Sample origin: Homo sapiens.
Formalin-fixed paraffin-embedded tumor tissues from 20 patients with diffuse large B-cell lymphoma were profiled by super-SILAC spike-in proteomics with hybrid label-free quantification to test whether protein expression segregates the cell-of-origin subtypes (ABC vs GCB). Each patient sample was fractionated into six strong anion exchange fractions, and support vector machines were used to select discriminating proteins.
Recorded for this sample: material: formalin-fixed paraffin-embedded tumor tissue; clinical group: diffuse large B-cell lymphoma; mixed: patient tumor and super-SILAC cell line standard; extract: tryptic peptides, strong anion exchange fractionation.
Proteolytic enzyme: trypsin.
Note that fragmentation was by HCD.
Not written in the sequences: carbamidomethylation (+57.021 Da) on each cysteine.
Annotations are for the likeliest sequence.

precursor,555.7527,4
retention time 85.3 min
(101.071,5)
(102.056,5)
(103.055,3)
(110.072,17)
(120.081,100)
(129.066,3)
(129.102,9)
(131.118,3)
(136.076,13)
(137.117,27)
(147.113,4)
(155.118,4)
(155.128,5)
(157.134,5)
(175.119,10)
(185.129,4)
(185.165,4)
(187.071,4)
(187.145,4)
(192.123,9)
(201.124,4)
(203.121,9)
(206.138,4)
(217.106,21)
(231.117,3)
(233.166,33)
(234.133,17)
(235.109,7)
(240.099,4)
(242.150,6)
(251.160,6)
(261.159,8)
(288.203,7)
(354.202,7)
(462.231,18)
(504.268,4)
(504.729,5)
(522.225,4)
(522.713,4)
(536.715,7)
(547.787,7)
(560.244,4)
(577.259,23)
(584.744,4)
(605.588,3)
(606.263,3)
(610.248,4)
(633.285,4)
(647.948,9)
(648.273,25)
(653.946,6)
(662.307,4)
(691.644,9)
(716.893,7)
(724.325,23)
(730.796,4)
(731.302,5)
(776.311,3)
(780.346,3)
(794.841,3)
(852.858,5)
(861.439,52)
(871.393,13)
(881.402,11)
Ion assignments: 175.119 y1 +R | 462.231 y4 +GTE | 577.259 y5 +N[Deamidated] | 724.325 y6 +F | 871.393 y7 +F | 504.729 y8^2+ +H | 584.744 y9^2+ +C | 730.796 y11^2+ +YE | 794.841 y12^2+ +K | 653.946 y15^3+ +QQD | 691.644 y16^3+ +L | 261.159 b2 +FL | 233.166 a2 | 242.150 int LQ | 101.071 imm(Q) | 102.056 imm(E) | 110.072 imm(H) | 120.081 imm(F) | 136.076 imm(Y) | 731.302 y11^2+ iso1
Top candidate: FLQQDKYECHFFN[Deamidated]GTER - 99%
Molecular formula: C99H138N26O31S | Mass error: +3.4 ppm | Share of listed intensity explained: 47% | Source protein: HLA class II histocompatibility antigen, DR beta 5 chain (HLA-DRB5, Q30154) | Location: 36-52 | Measured neutral mass: 2218.982 Da